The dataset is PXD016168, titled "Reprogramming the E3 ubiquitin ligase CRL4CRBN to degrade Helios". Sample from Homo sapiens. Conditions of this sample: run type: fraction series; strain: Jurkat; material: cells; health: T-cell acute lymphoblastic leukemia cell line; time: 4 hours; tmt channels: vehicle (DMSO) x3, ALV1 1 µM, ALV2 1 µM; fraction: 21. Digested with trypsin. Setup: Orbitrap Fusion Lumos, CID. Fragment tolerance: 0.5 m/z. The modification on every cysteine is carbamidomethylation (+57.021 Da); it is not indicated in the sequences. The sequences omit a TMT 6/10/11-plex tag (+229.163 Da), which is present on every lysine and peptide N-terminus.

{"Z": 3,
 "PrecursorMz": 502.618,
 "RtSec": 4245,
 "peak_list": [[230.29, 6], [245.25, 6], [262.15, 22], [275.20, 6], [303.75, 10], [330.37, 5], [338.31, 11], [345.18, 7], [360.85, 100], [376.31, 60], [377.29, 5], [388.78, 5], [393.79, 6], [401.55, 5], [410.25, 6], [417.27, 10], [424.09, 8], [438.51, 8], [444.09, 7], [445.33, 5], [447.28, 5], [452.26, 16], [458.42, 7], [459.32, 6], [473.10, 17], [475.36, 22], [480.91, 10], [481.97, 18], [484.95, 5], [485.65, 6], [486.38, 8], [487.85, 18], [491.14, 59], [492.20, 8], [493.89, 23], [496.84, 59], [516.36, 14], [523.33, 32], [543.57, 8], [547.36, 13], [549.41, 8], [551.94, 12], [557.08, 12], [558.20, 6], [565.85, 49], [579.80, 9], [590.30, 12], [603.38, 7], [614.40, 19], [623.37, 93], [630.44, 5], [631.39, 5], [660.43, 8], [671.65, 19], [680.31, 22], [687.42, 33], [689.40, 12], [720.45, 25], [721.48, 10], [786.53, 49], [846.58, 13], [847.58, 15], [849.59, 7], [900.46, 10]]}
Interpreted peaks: y1 (376.31); precursor-18(3+) (496.84); b8(2+) (565.85); b6(2+) (452.26); y5 (846.58); b3 (547.36); b8-18(2+) (557.08); b4 (660.43); y5(2+) (424.09); y3 (603.38); y1 isotope (377.29)
Candidate: MN[Deamidated]ALNEINK
Est. probability: 35%
Runners-up: MNALN[Deamidated]EINK (confidence 25%); MNALNEIN[Deamidated]K (confidence 10%); DVWSNEAVK (confidence 5%)